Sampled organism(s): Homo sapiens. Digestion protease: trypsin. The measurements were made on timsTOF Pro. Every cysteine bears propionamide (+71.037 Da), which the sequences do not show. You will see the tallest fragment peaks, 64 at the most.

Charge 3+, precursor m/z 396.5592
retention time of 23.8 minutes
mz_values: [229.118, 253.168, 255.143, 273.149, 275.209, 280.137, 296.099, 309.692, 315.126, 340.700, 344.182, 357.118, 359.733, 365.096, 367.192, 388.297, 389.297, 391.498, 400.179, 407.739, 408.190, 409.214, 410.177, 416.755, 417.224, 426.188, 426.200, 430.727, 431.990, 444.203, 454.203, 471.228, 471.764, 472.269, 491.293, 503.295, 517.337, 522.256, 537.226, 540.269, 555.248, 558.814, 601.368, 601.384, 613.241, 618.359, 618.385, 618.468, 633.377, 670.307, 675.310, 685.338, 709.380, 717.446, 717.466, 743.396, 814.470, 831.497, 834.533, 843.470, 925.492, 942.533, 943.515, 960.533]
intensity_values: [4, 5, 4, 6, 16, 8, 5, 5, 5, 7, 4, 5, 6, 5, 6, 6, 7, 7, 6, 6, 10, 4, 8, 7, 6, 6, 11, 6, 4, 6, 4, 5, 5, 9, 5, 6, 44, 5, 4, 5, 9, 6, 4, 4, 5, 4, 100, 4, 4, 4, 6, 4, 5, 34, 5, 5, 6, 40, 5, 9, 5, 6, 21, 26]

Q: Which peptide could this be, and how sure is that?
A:
  AGVENVTELKK: 99%

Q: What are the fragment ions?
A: 275.209 [y2]; 388.297 [y3]; 517.337 [y4]; 618.385 [y5]; 309.692 [y5^2]; 717.446 [y6]; 831.497 [y7]; 960.533 [y8]; 558.814 [y10^2]; 471.228 [b5]; 814.470 [y7-17]; 407.739 [y7-17^2]; 942.533 [y8-18]; 943.515 [y8-17]; 471.764 [y8-18^2]; 229.118 [int. VE]; 344.182 [int. TEL]

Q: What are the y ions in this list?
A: y2, y3, y4, y5, y6, y7, y8 and y10.

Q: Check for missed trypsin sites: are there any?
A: Yes: after K10 (1 in all).